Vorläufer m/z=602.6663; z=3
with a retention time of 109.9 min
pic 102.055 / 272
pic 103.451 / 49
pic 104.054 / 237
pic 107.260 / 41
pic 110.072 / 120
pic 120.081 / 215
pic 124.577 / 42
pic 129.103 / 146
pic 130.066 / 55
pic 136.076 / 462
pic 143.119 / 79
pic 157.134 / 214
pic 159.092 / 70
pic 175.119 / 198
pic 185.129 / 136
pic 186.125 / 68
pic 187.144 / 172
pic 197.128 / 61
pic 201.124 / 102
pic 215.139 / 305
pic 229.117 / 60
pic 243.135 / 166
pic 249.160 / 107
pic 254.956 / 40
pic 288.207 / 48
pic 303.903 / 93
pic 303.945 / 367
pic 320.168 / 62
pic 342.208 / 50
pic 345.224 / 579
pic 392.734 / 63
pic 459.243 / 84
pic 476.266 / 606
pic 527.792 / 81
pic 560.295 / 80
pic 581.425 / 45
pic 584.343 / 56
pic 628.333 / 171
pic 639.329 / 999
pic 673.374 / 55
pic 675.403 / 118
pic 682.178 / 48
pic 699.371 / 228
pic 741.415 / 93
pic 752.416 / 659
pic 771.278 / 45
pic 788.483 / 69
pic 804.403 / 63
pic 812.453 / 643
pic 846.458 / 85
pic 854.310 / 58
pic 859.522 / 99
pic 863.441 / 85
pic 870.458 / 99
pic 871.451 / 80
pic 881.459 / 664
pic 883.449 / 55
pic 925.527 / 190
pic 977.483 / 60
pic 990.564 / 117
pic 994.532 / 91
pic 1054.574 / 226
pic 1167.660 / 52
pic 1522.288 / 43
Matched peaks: immonium E 102.055, immonium M 104.054, immonium Y 136.076, a2 157.134, y1 175.119, b2 185.129, GK internal 186.125, DL-28 internal 201.124, LE-28 internal 215.139, DL internal 229.117, LE internal 243.135, y2 288.207, y5^2+ 320.168, y3 345.224, y4-17 459.243, y4 476.266, b10^2+ 527.792, b6 584.343, y5 639.329, b7 699.371, y6 752.416, b8 812.453, y7-18 863.441, y7 881.459, b9 925.527, y8 994.532, b10 1054.574, b11 1167.660
Best candidate: AIGKVDDLLELYMGIR [0.99]
Molecular formula: C81H136N20O24S
Theoretical neutral mass: 1804.9757 Da
Intensity explained: 70%
Bonds covered: 11 of 15
Source protein: PDZ domain-containing protein GIPC2 (Gipc2, Q9Z2H7)
Location: 246-261
Order not fixed by the main ion series: A1-I2, G3-D6

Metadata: The sample is from Mus musculus. Conditions of this sample: genotype: wild type; health: healthy. Protease used: trypsin. The mass spectrometer used was Q Exactive HF-X, with HCD as the fragmentation method.